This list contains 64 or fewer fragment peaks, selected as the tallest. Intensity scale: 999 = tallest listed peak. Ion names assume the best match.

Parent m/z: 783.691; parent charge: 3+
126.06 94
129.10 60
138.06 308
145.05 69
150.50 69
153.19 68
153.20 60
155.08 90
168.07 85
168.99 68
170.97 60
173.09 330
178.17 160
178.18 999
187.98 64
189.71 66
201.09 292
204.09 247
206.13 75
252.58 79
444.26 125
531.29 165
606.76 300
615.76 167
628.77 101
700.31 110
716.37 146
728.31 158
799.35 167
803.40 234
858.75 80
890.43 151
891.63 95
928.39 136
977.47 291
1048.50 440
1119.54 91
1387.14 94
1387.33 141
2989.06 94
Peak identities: y4 (444.26); y5 +S (531.29); y7 +GQ (716.37); y8 +S (803.40); y9 +S (890.43); y10 +S (977.47); y11 +A (1048.50); y12 +A (1119.54); b7 (728.31); b8 +A (799.35); b9 +E (928.39); b12^2 +SNT (615.76); b12-18^2 (606.76)
Likeliest peptide: (pyro)-QHEGHGVAESNTAASSSGQSPATR
Probability correct: 90%
Theoretical neutral mass: 2348.0377 Da
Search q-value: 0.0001
From protein: Adenomatous polyposis coli protein (Apc, Q61315)
Protein's organism: Mus musculus

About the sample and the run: Sample conditions: organism: Mus musculus; material: brain; treatment: hexosaminidase. The protease used was trypsin. The fragmentation method was HCD, and the measurements were made on Orbitrap Fusion Lumos.